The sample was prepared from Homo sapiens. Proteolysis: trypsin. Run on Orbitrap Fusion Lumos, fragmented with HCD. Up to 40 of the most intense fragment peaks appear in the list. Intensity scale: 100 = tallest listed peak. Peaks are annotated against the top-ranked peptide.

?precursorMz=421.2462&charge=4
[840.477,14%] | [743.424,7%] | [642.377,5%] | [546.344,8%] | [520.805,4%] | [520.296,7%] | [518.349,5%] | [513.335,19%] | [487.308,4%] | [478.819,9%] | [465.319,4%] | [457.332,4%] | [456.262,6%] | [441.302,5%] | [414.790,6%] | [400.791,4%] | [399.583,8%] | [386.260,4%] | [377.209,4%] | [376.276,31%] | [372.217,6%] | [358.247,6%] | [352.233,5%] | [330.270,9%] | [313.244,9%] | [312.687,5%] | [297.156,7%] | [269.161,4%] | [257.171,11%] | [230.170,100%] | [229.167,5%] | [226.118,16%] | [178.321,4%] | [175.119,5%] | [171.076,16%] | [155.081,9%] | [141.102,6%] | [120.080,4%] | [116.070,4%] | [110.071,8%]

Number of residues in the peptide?
12 amino acid residues.

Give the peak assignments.
ion	m/z
y1 +K(tmt)	376.276
y2 +H	513.335
y2++	257.171
y3 +E	642.377
y4 +T	743.424
y4++	372.217
y5 +P	840.477
y6++ +A	456.262
y8++ +GA	520.296
b3 +STK(tmt)	546.344
b9++	520.805
y3-H2O++	312.687
b2-H2O	171.076
a3	518.349
internal PGA	226.118
internal PGAA	297.156
imm(H)	110.071
whole tag	230.170

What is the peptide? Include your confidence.
STK(tmt)PGAAPTEHK(tmt) - near certain, 99%